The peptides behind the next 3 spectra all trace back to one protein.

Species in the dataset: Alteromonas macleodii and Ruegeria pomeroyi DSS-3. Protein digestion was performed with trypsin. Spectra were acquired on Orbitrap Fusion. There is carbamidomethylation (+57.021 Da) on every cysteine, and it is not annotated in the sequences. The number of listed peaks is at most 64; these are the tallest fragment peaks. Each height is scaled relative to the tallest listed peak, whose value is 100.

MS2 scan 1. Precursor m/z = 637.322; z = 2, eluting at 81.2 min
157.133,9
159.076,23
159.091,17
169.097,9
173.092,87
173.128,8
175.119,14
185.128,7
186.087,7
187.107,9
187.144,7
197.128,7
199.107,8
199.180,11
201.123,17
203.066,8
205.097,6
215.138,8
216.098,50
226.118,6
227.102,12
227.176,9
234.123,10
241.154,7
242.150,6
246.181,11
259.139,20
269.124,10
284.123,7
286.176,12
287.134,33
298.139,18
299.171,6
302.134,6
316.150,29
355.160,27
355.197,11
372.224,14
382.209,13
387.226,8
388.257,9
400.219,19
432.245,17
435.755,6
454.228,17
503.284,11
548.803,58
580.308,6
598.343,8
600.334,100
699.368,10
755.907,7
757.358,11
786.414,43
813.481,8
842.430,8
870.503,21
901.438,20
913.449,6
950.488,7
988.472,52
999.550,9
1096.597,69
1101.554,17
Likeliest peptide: TALSDWPAGEVK (confidence 99%)
Peak annotations: 159.09 -> immonium W | 173.09 -> b2 | 226.12 -> internal PAG | 246.18 -> y2 | 286.18 -> b3 | 298.14 -> internal LSD-18 | 316.15 -> internal LSD | 355.16 -> internal PAGE | 355.20 -> b4-18 | 432.25 -> y4 | 454.23 -> internal PAGEV | 503.28 -> y5 | 600.33 -> y6 | 786.41 -> y7 | 901.44 -> y8 | 988.47 -> y9 | 1101.55 -> y10
Probable second peptide in the scan: TGGALISDVPEGPAKEAGLK [z=3] - 159.08 -> b2 | 216.10 -> b3 | 287.13 -> b4 | 388.26 -> y4 | 400.22 -> b5 | 813.48 -> y8 | 870.50 -> y9 | 999.55 -> y10 | 1096.60 -> y11

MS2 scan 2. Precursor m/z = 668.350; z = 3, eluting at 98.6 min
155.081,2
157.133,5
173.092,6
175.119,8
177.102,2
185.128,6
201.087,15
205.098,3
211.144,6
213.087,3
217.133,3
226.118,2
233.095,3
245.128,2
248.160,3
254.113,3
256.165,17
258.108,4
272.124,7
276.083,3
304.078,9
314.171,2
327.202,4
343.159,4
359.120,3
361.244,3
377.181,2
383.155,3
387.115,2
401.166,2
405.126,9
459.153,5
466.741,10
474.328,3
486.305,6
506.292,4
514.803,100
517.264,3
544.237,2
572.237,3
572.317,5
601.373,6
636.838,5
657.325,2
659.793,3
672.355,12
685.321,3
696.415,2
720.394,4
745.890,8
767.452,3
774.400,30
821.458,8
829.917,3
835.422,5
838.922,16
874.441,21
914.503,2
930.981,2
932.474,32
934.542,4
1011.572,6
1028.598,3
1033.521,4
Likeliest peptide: AAIAEGFAEDPFAARPLTR (confidence 99%)
Peak annotations: 157.13 -> internal AI-28 | 175.12 -> y1 | 177.10 -> internal GF-28 | 185.13 -> internal AI | 205.10 -> internal GF | 211.14 -> internal PL | 213.09 -> internal DP | 217.13 -> internal PF-28 | 245.13 -> internal PF | 256.17 -> b3 | 258.11 -> internal AEG | 314.17 -> internal IAE | 327.20 -> b4 | 486.31 -> y4 | 506.29 -> y9-17^2+ | 514.80 -> y9^2+ | 572.32 -> y10^2+ | 636.84 -> y11^2+ | 672.36 -> y12^2+ | 696.42 -> y6-17 | 745.89 -> y13^2+ | 767.45 -> y7-17 | 774.40 -> y14^2+ | 829.92 -> y15-18^2+ | 838.92 -> y15^2+ | 874.44 -> y16^2+ | 930.98 -> y17^2+ | 1011.57 -> y9-17 | 1028.60 -> y9
Probable second peptide in the scan: EAAEIGYPLMLK [z=2] - 201.09 -> b2 | 272.12 -> b3 | 401.17 -> b4 | 601.37 -> y5 | 821.46 -> y7 | 934.54 -> y8

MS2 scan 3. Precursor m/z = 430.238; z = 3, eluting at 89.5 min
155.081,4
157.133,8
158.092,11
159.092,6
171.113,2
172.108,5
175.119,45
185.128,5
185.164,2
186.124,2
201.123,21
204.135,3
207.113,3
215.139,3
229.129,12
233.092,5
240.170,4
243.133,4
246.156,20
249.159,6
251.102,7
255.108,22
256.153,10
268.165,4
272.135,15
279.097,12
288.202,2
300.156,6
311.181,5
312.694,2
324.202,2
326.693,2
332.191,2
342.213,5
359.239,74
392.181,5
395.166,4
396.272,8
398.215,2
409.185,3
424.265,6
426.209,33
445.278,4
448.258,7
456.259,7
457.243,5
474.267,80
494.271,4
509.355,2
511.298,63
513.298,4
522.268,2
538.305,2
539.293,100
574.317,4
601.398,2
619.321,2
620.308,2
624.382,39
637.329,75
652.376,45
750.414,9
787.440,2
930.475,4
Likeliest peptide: DRPGLLYDLAR (confidence 99%)
Peak annotations: 155.08 -> internal PG | 157.13 -> internal LA-28 | 158.09 -> y1-17 | 171.11 -> internal GL | 175.12 -> y1 | 185.13 -> internal LA | 229.13 -> y2-17 | 246.16 -> y2 | 251.10 -> internal YD-28 | 255.11 -> b2-17 | 268.17 -> internal PGL | 272.14 -> b2 | 279.10 -> internal YD | 300.16 -> internal DLA | 311.18 -> internal RPG | 326.69 -> b6^2+ | 342.21 -> y3-17 | 359.24 -> y3 | 392.18 -> internal LYD | 398.22 -> a4 | 409.19 -> b4-17 | 424.27 -> internal RPGL | 426.21 -> b4 | 456.26 -> y4-18 | 457.24 -> y4-17 | 474.27 -> y4 | 511.30 -> a5 | 522.27 -> b5-17 | 539.29 -> b5 | 619.32 -> y5-18 | 620.31 -> y5-17 | 624.38 -> a6 | 637.33 -> y5 | 652.38 -> b6 | 750.41 -> y6 | 930.48 -> b8

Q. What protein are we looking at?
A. Bifunctional uridylyltransferase/uridylyl-removing enzyme (glnD, Q5LWE5, Ruegeria pomeroyi).

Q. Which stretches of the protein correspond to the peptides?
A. AAIAEGFAEDPFAARPLTR (41-59), TALSDWPAGEVK (656-667), DRPGLLYDLAR (836-846).

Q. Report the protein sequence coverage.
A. 42 of its 908 residues (5%).